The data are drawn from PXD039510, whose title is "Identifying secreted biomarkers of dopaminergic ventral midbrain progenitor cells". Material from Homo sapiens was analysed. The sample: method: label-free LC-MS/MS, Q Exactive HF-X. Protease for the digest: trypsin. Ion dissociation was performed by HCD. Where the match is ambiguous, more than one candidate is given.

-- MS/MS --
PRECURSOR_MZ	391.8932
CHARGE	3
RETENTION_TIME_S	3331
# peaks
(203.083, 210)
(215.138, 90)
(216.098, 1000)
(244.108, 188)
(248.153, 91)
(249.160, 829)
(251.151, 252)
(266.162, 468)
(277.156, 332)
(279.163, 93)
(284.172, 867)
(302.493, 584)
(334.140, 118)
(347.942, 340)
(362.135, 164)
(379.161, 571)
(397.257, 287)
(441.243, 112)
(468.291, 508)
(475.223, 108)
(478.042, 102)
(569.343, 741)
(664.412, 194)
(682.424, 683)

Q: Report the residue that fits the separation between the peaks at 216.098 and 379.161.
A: With a residue mass of 163.063, tyrosine (Y) matches the gap of 163.063.

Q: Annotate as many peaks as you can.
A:
m/z 215.138: internal LT
m/z 216.098: b2
m/z 249.160: internal YL-CO
m/z 251.151: internal IH
m/z 266.162: y2-H2O
m/z 277.156: internal YL
m/z 284.172: y2
m/z 362.135: b3-NH3
m/z 379.161: b3
m/z 397.257: y3
m/z 468.291: y4
m/z 475.223: b4-NH3
m/z 569.343: y5
m/z 664.412: y6-H2O
m/z 682.424: y6

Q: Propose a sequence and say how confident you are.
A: SQYLLTAIHK
ID confidence: 99%

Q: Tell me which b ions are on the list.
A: b2 and b3.